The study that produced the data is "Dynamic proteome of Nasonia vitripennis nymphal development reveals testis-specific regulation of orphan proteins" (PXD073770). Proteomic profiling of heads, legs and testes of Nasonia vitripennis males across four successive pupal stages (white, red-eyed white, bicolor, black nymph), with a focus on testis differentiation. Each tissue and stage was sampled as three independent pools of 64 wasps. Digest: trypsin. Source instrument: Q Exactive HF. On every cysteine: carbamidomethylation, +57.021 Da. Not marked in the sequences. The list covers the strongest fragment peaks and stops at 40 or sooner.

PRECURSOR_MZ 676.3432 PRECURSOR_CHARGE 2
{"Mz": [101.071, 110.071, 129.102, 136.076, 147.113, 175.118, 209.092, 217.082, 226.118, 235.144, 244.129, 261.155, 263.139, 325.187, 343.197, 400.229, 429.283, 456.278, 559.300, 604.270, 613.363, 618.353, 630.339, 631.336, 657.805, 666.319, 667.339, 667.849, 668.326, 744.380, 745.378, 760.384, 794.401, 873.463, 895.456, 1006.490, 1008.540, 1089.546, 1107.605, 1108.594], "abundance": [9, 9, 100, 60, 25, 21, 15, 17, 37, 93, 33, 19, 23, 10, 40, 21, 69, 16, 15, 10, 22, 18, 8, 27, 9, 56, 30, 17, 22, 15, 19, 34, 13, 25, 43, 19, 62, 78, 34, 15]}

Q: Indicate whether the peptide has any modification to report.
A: No.

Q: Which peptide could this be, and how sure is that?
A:
1) YVSEIESDPKGK (confidence 0.99)

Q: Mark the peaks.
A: {"147.11": "y1+", "429.28": "y4+", "631.34": "y6+", "760.38": "y7+", "873.46": "y8+", "1089.55": "y10+", "263.14": "b2+", "129.10": "y1-H2O+", "235.14": "a2+", "667.34": "precursor-H2O++", "136.08": "immonium Y"}

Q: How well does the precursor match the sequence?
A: We calculate m/z 676.3406, so the error is +3.8 ppm.